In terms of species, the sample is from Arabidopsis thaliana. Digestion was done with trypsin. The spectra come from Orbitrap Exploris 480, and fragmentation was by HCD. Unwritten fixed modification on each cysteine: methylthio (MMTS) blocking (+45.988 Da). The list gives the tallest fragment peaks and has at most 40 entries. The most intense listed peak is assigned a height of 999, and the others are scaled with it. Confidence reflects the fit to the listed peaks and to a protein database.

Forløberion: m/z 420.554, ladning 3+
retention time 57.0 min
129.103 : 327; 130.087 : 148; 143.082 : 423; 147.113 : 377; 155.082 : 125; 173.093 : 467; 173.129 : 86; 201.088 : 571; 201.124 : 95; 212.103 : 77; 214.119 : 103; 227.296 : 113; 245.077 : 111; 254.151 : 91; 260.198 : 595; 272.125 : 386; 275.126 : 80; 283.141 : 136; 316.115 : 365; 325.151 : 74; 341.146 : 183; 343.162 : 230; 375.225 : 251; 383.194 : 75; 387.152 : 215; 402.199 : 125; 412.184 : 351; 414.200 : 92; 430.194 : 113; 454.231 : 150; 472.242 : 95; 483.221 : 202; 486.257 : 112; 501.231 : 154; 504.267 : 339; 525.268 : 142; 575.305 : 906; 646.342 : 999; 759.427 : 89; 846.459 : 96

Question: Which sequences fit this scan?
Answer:
1. AEAAASLAAEDLK	99%

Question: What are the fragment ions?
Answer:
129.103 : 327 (y1-H2O); 130.087 : 148 (y1-NH3); 143.082 : 423 (int(AA)); 147.113 : 377 (y1); 155.082 : 125 (?); 173.093 : 467 (a2); 173.129 : 86 (int(SL-CO)); 201.088 : 571 (b2); 201.124 : 95 (int(SL)); 212.103 : 77 (?); 214.119 : 103 (int(AAA)); 227.296 : 113 (?); 245.077 : 111 (int(ED)); 254.151 : 91 (?); 260.198 : 595 (y2); 272.125 : 386 (b3); 275.126 : 80 (?); 283.141 : 136 (?); 316.115 : 365 (int(AED)); 325.151 : 74 (b4-H2O); 341.146 : 183 (?); 343.162 : 230 (b4); 375.225 : 251 (y3); 383.194 : 75 (?); 387.152 : 215 (int(AAED)); 402.199 : 125 (?); 412.184 : 351 (?); 414.200 : 92 (b5); 430.194 : 113 (?); 454.231 : 150 (?); 472.242 : 95 (?); 483.221 : 202 (b6-H2O); 486.257 : 112 (y4-H2O); 501.231 : 154 (b6); 504.267 : 339 (y4); 525.268 : 142 (?); 575.305 : 906 (y5); 646.342 : 999 (y6); 759.427 : 89 (y7); 846.459 : 96 (y8)

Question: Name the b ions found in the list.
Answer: b2, b3, b4, b5 and b6.

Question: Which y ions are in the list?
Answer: y1, y2, y3, y4, y5, y6, y7 and y8.